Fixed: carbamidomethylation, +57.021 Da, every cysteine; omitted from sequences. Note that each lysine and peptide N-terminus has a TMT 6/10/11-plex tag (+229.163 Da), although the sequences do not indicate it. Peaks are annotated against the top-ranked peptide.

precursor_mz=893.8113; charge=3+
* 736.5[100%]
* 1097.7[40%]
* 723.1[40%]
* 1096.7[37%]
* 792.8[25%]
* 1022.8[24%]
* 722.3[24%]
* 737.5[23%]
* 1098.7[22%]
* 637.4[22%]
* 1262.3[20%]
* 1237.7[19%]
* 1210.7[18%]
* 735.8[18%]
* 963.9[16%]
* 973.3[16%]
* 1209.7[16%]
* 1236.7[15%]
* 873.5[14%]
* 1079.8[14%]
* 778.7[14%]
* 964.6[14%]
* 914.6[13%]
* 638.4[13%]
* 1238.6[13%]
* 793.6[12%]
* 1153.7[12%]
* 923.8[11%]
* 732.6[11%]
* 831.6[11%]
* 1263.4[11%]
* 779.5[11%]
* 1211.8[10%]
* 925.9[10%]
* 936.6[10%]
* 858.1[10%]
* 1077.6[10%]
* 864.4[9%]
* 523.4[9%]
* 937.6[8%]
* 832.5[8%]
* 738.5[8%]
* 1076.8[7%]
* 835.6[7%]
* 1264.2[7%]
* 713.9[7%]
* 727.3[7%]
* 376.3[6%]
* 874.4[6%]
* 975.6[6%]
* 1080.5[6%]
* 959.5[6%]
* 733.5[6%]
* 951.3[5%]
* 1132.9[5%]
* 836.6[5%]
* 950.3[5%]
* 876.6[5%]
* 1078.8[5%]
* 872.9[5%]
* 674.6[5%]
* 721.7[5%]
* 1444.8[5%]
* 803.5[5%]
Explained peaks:
  376.3 y1
  523.4 y2
  637.4 y3
  722.3 y10(2+)
  732.6 b5
  733.5 b5 iso1
  735.8 b12(2+)
  736.5 y4
  737.5 y4 iso1
  793.6 y11-18(2+)
  803.5 a6
  831.6 b6
  835.6 y5
  936.6 y6
  975.6 b8
  1096.7 y7
  1209.7 y8
  1236.7 b10
Candidate: GLQGFVGSTCPHICTVVNFK, high
Modified residues: only the fixed ones
Calculated mass: 2678.4078 Da
Error: +1.6 ppm
Explained intensity: 38%
Backbone bonds with an ion: 12 of 19
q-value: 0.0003
Source protein: Constitutive coactivator of peroxisome proliferator-activated receptor gamma (FAM120B, Q96EK7)
Location: 5-24
Observed mass: 2678.412 Da
Order not fixed by the main ion series: G1-F5, G7-S8, T9-C10, P11-H12

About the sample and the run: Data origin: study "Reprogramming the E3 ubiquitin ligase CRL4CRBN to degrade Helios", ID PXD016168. The sample under study is from Homo sapiens. The sample: run type: fraction series; strain: Jurkat; material: cells; health: T-cell acute lymphoblastic leukemia cell line; time: 4 hours; tmt channels: vehicle (DMSO) x3, ALV1 1 µM, ALV2 1 µM; fraction: 23. Peptides were generated by digestion with trypsin. Instrument = Orbitrap Fusion Lumos; fragmentation = CID. Fragments were measured at unit resolution, so match them within 0.5 m/z.